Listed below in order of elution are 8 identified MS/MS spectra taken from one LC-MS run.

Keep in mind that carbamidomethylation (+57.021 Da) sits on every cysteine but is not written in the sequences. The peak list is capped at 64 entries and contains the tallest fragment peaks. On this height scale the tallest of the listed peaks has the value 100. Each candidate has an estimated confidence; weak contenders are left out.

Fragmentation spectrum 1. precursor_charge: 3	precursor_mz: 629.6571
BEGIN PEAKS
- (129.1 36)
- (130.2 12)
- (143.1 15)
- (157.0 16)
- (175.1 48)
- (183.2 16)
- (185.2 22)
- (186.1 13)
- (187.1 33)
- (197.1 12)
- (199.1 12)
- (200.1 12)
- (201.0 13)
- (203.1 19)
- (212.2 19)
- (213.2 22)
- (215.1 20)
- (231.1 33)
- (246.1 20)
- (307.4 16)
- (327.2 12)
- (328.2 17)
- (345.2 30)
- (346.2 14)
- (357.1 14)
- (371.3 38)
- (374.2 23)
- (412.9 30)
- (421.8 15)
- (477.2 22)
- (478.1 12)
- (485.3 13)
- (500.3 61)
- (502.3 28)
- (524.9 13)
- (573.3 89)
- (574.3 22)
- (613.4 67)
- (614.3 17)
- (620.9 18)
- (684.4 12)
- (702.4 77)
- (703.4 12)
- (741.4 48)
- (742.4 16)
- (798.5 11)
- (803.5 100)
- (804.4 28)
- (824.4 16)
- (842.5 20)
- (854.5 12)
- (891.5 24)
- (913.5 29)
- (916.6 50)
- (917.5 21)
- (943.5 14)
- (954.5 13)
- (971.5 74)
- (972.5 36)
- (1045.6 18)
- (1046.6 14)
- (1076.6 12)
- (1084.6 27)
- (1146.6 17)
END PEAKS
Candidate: RVDELQTELTEAQQAR
Probability: 99%
Chemical formula: C77H131N25O30 | Precursor mass error: +0.1 ppm | Share of listed intensity explained: 64% | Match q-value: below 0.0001 | Protein: Uncharacterized protein (MSMEG_4306, A0R095) | Residues: 137-152 | Precursor neutral mass: 1885.949 Da
Fragment assignments: {"y1": 175.1, "y2": 246.1, "y3": 374.2, "y4": 502.3, "y5": 573.3, "y6": 702.4, "y7": 803.5, "y8": 916.6, "y9": 1045.6, "y10": 1146.6, "b3": 371.3, "b4": 500.3, "b5": 613.4, "b5(2+)": 307.4, "b6": 741.4, "b7": 842.5, "b7(2+)": 421.8, "b8": 971.5, "b9": 1084.6, "b7-H2O": 824.4, "a1 or b2(2+)": 129.1, "y6-H2O or b12-H2O(2+)": 684.4, "y5 13C": 574.3, "b5 13C": 614.3, "y6 13C": 703.4, "b6 13C": 742.4, "y7 13C": 804.4, "y8 13C": 917.5, "b8 13C": 972.5, "y9 13C": 1046.6}

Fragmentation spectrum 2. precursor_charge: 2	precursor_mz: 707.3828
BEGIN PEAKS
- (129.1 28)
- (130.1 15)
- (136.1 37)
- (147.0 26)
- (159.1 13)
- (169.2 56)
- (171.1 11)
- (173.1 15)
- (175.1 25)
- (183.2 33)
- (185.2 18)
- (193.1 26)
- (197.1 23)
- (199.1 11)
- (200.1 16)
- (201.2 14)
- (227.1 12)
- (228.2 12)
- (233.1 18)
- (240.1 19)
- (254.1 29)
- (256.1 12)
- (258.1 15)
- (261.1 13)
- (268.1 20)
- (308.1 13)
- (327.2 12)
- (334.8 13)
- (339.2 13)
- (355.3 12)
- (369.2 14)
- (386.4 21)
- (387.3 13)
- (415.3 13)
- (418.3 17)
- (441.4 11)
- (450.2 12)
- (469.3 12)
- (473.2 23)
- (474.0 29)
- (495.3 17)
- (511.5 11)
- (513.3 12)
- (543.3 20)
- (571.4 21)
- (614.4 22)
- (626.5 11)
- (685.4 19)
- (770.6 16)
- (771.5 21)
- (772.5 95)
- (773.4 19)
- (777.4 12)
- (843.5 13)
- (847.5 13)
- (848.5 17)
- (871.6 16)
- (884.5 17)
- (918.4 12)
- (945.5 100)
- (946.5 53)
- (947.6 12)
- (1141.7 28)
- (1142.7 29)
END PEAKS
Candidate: GDIEQVPSAVSAIK
Probability: 90%
Chemical formula: C61H104N16O22 | Precursor mass error: -0.0 ppm | Share of listed intensity explained: 24% | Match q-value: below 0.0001 | Protein: tRNA pseudouridine synthase B (truB, I7G914) | Residues: 117-130 | Precursor neutral mass: 1412.751 Da
Fragment assignments: {"y1": 147.0, "y4": 418.3, "y8": 772.5, "y9": 871.6, "b2": 173.1, "b4": 415.3, "b5": 543.3, "y1-H2O": 129.1, "y6-NH3": 571.4, "b3-H2O": 268.1, "a3": 258.1, "a6": 614.4, "y8 13C": 773.4}

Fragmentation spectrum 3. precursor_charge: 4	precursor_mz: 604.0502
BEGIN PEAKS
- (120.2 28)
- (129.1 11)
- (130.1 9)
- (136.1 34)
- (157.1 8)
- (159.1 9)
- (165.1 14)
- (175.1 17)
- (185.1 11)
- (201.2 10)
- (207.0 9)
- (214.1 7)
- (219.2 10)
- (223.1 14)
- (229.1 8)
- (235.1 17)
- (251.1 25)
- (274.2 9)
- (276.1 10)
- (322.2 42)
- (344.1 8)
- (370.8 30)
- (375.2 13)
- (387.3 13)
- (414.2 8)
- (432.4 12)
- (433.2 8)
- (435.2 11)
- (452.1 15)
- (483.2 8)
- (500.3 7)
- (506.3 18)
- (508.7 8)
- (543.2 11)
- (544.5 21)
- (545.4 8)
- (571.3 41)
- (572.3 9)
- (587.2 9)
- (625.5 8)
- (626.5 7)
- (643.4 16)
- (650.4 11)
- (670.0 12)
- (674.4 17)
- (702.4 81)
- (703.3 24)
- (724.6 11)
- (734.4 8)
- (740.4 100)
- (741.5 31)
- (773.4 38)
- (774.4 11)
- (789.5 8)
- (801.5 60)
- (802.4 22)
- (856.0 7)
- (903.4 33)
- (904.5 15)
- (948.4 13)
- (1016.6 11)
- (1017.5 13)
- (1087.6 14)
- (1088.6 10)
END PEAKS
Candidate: DRDIAMVFQSYALYPHMTVR
Probability: 99%
Chemical formula: C108H165N29O30S2 | Precursor mass error: -0.1 ppm | Share of listed intensity explained: 68% | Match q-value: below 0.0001 | Protein: Trehalose import ATP-binding protein SugC (sugC, I7FJ82) | Residues: 79-98 | Precursor neutral mass: 2412.172 Da
Fragment assignments: {"y1": 175.1, "y2": 274.2, "y3": 375.2, "y4": 506.3, "y5": 643.4, "y5(2+)": 322.2, "y6": 740.4, "y6(2+)": 370.8, "y7": 903.4, "y8": 1016.6, "y8(2+)": 508.7, "y9": 1087.6, "y9(2+)": 544.5, "b3": 387.3, "b4": 500.3, "b5": 571.3, "b6": 702.4, "b7": 801.5, "y1-H2O": 157.1, "y5-H2O": 625.5, "y12-H2O(2+)": 724.6, "b4-NH3": 483.2, "a7": 773.4, "F immonium": 120.2, "Y immonium": 136.1, "b5 13C": 572.3, "b6 13C": 703.3, "y6 13C": 741.5, "b7 13C": 802.4, "y7 13C": 904.5, "y9 13C": 1088.6}

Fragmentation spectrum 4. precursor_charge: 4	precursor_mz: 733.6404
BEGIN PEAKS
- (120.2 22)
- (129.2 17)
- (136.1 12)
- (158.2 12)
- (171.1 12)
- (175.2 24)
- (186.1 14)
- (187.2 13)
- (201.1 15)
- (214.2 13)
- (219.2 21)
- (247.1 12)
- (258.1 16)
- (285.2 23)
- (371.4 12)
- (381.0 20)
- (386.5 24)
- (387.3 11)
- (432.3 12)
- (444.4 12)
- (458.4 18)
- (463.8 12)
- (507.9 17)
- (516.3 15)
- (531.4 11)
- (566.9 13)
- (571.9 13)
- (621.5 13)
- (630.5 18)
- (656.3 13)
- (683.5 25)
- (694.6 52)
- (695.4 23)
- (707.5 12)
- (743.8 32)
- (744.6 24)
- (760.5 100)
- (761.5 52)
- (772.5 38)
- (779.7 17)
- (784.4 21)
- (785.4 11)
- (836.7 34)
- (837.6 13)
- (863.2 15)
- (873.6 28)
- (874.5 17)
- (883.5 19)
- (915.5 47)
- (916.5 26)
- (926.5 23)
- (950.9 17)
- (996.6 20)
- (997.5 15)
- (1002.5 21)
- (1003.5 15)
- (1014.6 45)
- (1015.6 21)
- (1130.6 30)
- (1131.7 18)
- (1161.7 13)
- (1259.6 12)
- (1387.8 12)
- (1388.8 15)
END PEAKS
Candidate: VADKIEAGMVFVNAVGAEGAELPFGGVKR
Probability: 99%
Chemical formula: C131H211N35O39S | Precursor mass error: +0.0 ppm | Share of listed intensity explained: 61% | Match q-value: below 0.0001 | Precursor neutral mass: 2930.532 Da
Fragment assignments: {"y1": 175.2, "y5": 516.3, "y7": 760.5, "y8": 873.6, "y9": 1002.5, "y11": 1130.6, "y12(2+)": 630.5, "y14": 1387.8, "y14(2+)": 694.6, "y15(2+)": 743.8, "y16(2+)": 779.7, "y17(2+)": 836.7, "b2": 171.1, "b6": 656.3, "b8": 784.4, "b9": 915.5, "b9(2+)": 458.4, "b10": 1014.6, "b10(2+)": 507.9, "b11": 1161.7, "y2-H2O": 285.2, "b10-H2O": 996.6, "a3": 258.1, "y12 or y25(2+)": 1259.6, "F immonium": 120.2, "y7 13C": 761.5, "b8 13C": 785.4, "y8 13C": 874.5, "b9 13C": 916.5, "y9 13C": 1003.5, "b10 13C": 1015.6, "y11 13C": 1131.7}

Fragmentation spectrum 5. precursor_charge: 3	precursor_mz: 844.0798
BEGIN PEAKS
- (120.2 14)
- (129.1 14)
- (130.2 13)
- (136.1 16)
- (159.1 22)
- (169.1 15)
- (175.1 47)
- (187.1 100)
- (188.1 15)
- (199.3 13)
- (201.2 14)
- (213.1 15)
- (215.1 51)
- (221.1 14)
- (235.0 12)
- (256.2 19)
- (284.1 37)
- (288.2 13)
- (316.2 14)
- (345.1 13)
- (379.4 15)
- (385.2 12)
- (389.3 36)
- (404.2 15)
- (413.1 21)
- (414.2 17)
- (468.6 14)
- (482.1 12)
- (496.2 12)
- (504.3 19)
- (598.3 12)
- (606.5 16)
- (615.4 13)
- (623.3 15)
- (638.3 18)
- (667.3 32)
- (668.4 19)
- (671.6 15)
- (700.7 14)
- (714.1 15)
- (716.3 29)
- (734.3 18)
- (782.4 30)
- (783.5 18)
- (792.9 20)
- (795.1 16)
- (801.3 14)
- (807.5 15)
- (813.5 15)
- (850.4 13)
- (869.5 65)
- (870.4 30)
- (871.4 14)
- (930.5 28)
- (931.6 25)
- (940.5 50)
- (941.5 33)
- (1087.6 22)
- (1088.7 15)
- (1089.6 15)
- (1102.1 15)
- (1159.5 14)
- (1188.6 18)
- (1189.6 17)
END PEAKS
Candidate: TLLGPDHPVPWETFASDYDTIR
Probability: 99%
Chemical formula: C116H168N28O36 | Precursor mass error: -0.0 ppm | Share of listed intensity explained: 57% | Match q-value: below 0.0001 | Precursor neutral mass: 2529.218 Da
Fragment assignments: {"y1": 175.1, "y2": 288.2, "y3": 389.3, "y4": 504.3, "y5": 667.3, "y6": 782.4, "y7": 869.5, "y8": 940.5, "y9": 1087.6, "y10": 1188.6, "y14(2+)": 850.4, "y19(2+)": 1102.1, "b2": 215.1, "b4": 385.2, "b9": 930.5, "b8-H2O": 813.5, "b11-H2O(2+)": 598.3, "a2": 187.1, "y18(3+) or b7-H2O": 716.3, "F immonium": 120.2, "Y immonium": 136.1, "W immonium": 159.1, "y6 13C": 783.5, "y7 13C": 870.4, "y8 13C": 941.5, "y9 13C": 1088.7, "y10 13C": 1189.6}

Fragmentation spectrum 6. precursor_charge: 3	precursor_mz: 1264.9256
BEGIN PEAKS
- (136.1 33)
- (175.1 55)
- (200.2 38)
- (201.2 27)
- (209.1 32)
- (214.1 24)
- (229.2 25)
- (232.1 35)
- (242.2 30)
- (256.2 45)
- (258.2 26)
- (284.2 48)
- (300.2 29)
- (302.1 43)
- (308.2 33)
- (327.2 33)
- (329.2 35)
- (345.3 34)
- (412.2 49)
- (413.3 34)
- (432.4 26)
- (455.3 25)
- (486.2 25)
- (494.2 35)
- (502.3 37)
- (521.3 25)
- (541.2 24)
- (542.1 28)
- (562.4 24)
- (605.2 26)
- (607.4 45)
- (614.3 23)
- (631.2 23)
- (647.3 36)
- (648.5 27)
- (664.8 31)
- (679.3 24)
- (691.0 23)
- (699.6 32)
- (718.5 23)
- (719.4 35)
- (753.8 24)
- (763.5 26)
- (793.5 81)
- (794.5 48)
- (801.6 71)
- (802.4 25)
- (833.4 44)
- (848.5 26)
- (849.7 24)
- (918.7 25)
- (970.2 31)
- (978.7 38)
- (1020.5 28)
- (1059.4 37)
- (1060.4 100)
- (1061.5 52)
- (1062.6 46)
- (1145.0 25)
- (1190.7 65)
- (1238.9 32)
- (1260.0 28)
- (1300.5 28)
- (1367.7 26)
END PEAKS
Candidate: AHVDALADPDTGYALDVNPSGLPWQEPDEASESLGR
Probability: 90%
Chemical formula: C164H246N44O60 | Precursor mass error: -0.0 ppm | Share of listed intensity explained: 37% | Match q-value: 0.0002 | Precursor neutral mass: 3791.755 Da
Fragment assignments: {"y1": 175.1, "y2": 232.1, "y3": 345.3, "y4": 432.4, "y7": 719.4, "y8": 848.5, "y10": 1060.4, "b2": 209.1, "b3": 308.2, "b5": 494.2, "b6": 607.4, "b8": 793.5, "b14(2+)": 699.6, "b24(2+)": 1238.9, "y2-H2O": 214.1, "y3-H2O": 327.2, "y12-NH3": 1300.5, "Y immonium": 136.1, "b8 13C": 794.5, "y10 13C": 1061.5}

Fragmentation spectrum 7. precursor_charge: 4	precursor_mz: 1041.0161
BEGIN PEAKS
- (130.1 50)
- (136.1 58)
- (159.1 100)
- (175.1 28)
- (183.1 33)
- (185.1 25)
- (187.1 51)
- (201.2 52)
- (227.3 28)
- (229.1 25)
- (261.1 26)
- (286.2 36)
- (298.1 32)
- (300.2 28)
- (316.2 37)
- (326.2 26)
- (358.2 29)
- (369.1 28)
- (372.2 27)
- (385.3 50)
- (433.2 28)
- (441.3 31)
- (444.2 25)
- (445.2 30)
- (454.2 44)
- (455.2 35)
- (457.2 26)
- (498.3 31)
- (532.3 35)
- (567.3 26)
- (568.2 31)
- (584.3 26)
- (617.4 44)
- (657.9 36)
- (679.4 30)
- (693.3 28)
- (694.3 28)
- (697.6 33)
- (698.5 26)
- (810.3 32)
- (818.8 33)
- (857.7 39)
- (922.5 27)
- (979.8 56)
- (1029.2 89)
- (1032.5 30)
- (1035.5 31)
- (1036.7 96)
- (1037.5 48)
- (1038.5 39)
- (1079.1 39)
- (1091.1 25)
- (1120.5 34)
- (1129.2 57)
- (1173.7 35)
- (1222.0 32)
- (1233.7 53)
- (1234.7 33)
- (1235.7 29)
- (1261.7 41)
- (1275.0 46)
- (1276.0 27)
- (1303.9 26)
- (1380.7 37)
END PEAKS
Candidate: VADIDLFDHMNNAVYWTVVEDYLYTHPELLAQPLR
Probability: 99%
Chemical formula: C192H282N46O56S | Precursor mass error: -0.0 ppm | Share of listed intensity explained: 41% | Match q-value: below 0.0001 | Precursor neutral mass: 4160.035 Da
Fragment assignments: {"y1": 175.1, "y3": 385.3, "y5": 584.3, "y6": 697.6, "y7": 810.3, "y9": 1036.7, "y10": 1173.7, "y14(2+)": 857.7, "y16(2+)": 979.8, "y17(2+)": 1029.2, "y18(2+)": 1079.1, "y19(2+)": 1129.2, "y20(2+)": 1222.0, "y21(2+)": 1303.9, "b3": 286.2, "b12(2+)": 693.3, "y5-NH3": 567.3, "y6-H2O": 679.4, "y8-NH3": 922.5, "Y immonium": 136.1, "W immonium": 159.1, "y9 13C": 1037.5}

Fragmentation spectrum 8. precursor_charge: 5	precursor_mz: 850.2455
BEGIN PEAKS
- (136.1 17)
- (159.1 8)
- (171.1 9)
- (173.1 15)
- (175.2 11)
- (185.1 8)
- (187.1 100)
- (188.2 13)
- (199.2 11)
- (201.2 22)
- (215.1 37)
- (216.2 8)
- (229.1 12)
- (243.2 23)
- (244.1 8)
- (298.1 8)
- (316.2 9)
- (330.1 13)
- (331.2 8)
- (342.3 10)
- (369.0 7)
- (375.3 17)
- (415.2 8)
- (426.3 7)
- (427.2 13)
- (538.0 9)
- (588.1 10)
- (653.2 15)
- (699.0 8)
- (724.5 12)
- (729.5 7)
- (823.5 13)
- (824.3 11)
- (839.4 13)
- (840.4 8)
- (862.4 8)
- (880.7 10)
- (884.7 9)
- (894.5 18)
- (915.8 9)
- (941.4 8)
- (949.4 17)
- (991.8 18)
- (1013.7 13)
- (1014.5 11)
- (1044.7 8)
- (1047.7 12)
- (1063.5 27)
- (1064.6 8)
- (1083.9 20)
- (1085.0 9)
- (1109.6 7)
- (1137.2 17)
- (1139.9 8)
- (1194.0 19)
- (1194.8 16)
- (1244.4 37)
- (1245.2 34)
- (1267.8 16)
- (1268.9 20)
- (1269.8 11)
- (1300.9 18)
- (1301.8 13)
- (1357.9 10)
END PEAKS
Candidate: TIDLAESHAVAPTVELLTNFVEHLRPALEQLGEYDTVR
Probability: 90%
Chemical formula: C189H300N50O61 | Precursor mass error: +0.0 ppm | Share of listed intensity explained: 37% | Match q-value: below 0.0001 | Protein: Putative glutamate--cysteine ligase 2-3 (MSMEG_5590, A0R3T8) | Residues: 288-325 | Precursor neutral mass: 4246.191 Da
Fragment assignments: {"y1": 175.2, "y3": 375.3, "y5": 653.2, "y7": 839.4, "y15(2+)": 880.7, "y20(2+)": 1194.0, "b2": 215.1, "b3": 330.1, "a2": 187.1, "a4": 415.2, "y17(2+) or b28(3+)": 1013.7, "y9-NH3 or y18(2+)": 1063.5, "y21(2+) or b23(2+)": 1244.4, "Y immonium": 136.1, "y7 13C": 840.4}

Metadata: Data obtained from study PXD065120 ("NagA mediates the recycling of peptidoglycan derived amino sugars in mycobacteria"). Taxonomy: Mycolicibacterium smegmatis. Recorded for this sample: material: whole cells; medium: Middlebrook 7H9; time: mid-exponential phase (OD600 0.8); genotype: wild type. Cleavage enzyme: trypsin. Acquisition was done on Orbitrap Fusion. Fragment masses are of low resolution, good to about 0.5 m/z.